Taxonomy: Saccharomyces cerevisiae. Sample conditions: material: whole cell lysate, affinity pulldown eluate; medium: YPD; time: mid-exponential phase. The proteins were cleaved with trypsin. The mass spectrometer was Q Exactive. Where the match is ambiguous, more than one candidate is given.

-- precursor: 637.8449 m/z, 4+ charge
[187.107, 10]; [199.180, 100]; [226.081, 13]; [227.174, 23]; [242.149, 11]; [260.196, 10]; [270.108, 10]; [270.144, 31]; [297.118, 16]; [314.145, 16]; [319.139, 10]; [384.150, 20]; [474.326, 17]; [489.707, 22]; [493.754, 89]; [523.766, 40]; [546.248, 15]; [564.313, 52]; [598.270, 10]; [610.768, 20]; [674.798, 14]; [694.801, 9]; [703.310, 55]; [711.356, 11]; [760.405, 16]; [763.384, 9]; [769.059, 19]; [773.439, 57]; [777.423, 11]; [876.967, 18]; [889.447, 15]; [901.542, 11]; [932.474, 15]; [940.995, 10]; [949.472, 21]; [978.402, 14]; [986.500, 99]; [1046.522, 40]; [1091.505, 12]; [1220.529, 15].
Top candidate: IIQNAQQTFHIDHTKPSDLTIK
Match probability: 0.90
Could also be: n/a
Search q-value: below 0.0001 | Source protein: DNA-directed RNA polymerase II subunit RPB1 (RPO21, P04050)
What each peak is:
260.196  y2
474.326  y4
773.439  y7
901.542  y8
876.967  y15 2+
940.995  y16 2+
227.174  b2
932.474  y16-NH3 2+
199.180  a2
314.145  int QNA